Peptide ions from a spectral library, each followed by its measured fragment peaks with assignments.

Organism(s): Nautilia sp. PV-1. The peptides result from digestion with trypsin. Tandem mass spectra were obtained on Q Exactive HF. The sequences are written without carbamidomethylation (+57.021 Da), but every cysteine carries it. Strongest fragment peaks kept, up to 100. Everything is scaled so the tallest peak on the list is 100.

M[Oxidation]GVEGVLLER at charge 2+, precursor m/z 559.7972
102.06|3 (E immonium)
116.07|3
120.08|3
129.10|20
136.08|17
141.07|3 (b2-CH4SO)
147.11|4
175.12|19 (y1)
177.07|5 (a2)
201.12|3
205.06|30 (b2)
212.10|5
212.14|16
240.13|21 (b3-CH4SO)
248.16|3
265.12|3
276.14|10 (a3)
286.14|3 (GVE internal)
304.13|38 (b3)
304.16|4 (y2)
341.46|3
369.18|3 (b4-CH4SO)
417.24|9 (y3)
488.77|3
510.79|19
527.80|11 (parent-CH4SO 2+)
530.33|25 (y4)
551.28|4 (parent-NH3 2+)
607.05|4
629.40|5 (y5)
686.42|54 (y6)
699.39|3
706.12|4
797.45|12 (y7-H2O)
815.46|100 (y7)
914.53|12 (y8)
971.55|21 (y9)
981.53|12
P(correct): 0.99

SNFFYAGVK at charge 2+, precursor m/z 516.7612
115.05|21
120.08|55 (F immonium)
129.10|14 (y1-H2O)
130.09|14 (y1-NH3)
136.08|8 (Y immonium)
147.11|28 (y1)
157.06|32
167.04|12
174.09|16 (a2)
175.12|2
184.07|3 (b2-H2O)
185.06|29 (b2-NH3)
185.16|2
202.08|100 (b2)
207.11|2 (YA-CO internal)
214.46|25
228.13|2 (AGV internal)
234.12|7
235.11|10 (YA internal)
246.18|9 (y2)
267.15|19 (FF-CO internal)
283.14|7 (FY-CO internal)
292.13|22 (YAG internal)
295.14|11 (FF internal)
303.20|35 (y3)
303.33|4
304.13|46
311.14|7 (FY internal)
314.11|3
321.15|2 (a3)
332.12|14 (b3-NH3)
349.15|14 (b3)
363.20|18
364.16|6
374.24|50 (y4)
382.18|2 (FYA internal)
391.20|6 (YAGV internal)
406.17|2
413.18|2
433.19|6
439.20|11 (FYAG internal)
451.20|29
456.22|6
458.21|5 (FFY internal)
502.27|2
510.27|10
522.27|2
537.25|3
537.30|94 (y5)
538.26|5
558.27|3
657.35|2
684.37|63 (y6)
818.10|2
831.44|61 (y7)
928.46|3 (y8-NH3)
945.49|2 (y8)
P(correct): 0.99

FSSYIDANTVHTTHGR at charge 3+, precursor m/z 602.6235
110.07|4 (H immonium)
120.08|100 (F immonium)
129.10|20
130.09|4
136.08|23 (Y immonium)
147.11|5
162.09|21
175.12|4 (y1)
201.12|4 (TV internal)
207.11|41 (a2)
211.14|4
217.10|19 (b2-H2O)
223.11|34 (SY-CO internal)
232.14|4 (y2)
235.11|19 (b2)
246.18|13
249.16|6
251.10|21 (SY internal)
286.12|4
302.11|3
303.35|8
304.13|11 (b3-H2O)
320.12|12
354.68|6 (y6 2+)
369.20|4 (y3)
370.38|4
402.16|4 (DANT internal)
457.21|4
470.24|13 (y4)
479.21|4 (SYID internal)
511.76|11 (y9 2+)
538.78|4
547.28|19 (y10 2+)
571.29|35 (y5)
594.32|6
596.28|4 (y11-NH3 2+)
604.79|35 (y11 2+)
652.82|4 (y12-NH3 2+)
661.33|26 (y12 2+)
708.35|58 (y6)
719.36|5
742.87|12 (y13 2+)
786.38|14 (y14 2+)
807.42|21 (y7)
812.38|4
829.90|4 (y15 2+)
830.40|6 (y15 2+ isotope)
858.89|4
866.42|15
908.47|17 (y8)
979.50|7
1022.51|14 (y9)
1076.57|20
1077.56|7
1093.54|13 (y10)
1208.58|26 (y11)
1828.43|4
P(correct): 0.99